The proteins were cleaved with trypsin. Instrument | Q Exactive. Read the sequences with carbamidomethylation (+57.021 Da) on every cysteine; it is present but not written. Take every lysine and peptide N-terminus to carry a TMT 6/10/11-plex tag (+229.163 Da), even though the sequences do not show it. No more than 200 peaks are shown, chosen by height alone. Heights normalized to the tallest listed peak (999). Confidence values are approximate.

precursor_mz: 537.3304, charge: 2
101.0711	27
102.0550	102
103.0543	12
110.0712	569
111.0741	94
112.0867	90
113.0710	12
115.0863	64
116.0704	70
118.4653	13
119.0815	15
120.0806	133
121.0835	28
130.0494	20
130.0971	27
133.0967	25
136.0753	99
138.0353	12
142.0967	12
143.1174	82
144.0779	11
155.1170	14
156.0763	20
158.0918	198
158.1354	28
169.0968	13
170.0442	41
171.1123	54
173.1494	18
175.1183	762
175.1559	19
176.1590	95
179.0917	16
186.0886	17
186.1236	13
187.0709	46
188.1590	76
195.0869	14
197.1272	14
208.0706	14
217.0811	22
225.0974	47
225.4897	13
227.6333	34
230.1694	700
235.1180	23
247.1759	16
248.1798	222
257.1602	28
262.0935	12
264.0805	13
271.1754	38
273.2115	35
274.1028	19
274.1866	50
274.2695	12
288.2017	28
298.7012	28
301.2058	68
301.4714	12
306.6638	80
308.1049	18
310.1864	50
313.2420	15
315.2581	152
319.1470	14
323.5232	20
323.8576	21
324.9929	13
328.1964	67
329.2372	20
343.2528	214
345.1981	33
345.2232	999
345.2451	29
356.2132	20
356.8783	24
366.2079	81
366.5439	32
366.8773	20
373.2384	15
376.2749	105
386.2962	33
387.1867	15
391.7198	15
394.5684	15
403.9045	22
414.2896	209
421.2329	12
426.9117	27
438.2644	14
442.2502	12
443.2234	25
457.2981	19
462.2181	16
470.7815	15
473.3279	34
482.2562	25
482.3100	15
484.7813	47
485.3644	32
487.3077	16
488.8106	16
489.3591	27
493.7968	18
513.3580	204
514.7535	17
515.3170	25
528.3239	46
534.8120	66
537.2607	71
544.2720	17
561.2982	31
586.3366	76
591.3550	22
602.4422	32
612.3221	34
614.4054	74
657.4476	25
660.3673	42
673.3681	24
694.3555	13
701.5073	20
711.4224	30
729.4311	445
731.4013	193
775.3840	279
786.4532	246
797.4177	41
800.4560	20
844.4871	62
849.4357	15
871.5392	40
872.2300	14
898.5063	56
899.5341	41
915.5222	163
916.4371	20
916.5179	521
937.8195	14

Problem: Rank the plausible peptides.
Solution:
- IAVTDGLR - 99%

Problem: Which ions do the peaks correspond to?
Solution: 345.2232: y3; 175.1183: y1; 230.1694: cleaved tag; 729.4311: b5; 786.4532: b6; 343.2528: b1; 414.2896: b2; 513.3580: b3; 158.0918: y1-17; 731.4013: y7; 315.2581: a1; 112.0867: Imm-R-17; 143.1174: int. AV-28; 366.2079: y7^2+; 614.4054: b4; 328.1964: y3-17; 171.1123: int. AV; 528.3239: prec-18^2+; 660.3673: y6; 899.5341: b7; 871.5392: a7; 271.1754: y2-17; 386.2962: a2; 485.3644: a3; 561.2982: y5; 711.4224: b5-18; 288.2017: y2; 443.2234: y4-17; 217.0811: int. TD; 274.1028: int. TDG; 544.2720: y5-17; 387.1867: int. AVTD

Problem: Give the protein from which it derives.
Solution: Uncharacterized protein (NEMVEDRAFT_v1g84228, A7RKF4), residues 926 to 933.

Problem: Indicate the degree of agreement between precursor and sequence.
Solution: Expected m/z 537.3295; deviation +1.8 ppm.

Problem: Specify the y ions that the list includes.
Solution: y1, y2, y3, y5, y6 and y7.

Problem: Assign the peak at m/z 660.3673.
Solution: The signal at m/z 660.3673 corresponds to y6, namely the last 6 residues (VTDGLR), charge 1+.